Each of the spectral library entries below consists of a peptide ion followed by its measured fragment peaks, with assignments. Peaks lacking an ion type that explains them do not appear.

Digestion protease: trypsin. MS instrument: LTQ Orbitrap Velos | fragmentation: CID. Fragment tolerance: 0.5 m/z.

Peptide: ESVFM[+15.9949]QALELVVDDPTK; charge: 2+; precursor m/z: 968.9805
345.2|23[y3] 575.3|33[y5] 592.3|27[b5-18] 674.4|100[y6] 720.5|24[b6-18] 773.5|81[y7] 774.5|17[y7 13C] 791.5|69[b7-18] 811.5|47[y14^2] 886.6|57[y8]
887.5|18[y8 13C] 904.5|21[b8-18 or y16^2] 1015.6|80[y9] 1016.7|20[y9 13C] 1033.6|21[b9-18] 1128.6|84[y10] 1129.7|23[y10 13C] 1164.5|21[b10] 1199.8|57[y11] 1200.8|30[y11 13C]
1263.7|32[b11] 1327.9|52[y12] 1328.9|41[y12 13C] 1362.8|20[b12] 1475.0|17[y13]
Posterior probability: 0.99

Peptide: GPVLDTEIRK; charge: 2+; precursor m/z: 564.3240
226.2|8[a3] 254.1|14[b3] 339.3|9[a4] 367.3|8[b4] 416.3|12[y3] 482.3|12[b5] 487.5|8[y8^2] 491.4|9[b9^2] 536.1|15[y9^2] 545.6|22[y4]
555.1|100[prec-18^2] 646.4|52[y5] 647.4|8[y5 13C] 761.5|63[y6] 762.6|23[y6 13C] 874.5|43[y7] 875.6|17[y7 13C] 973.6|10[y8] 981.5|11[b9]
Posterior probability: 0.99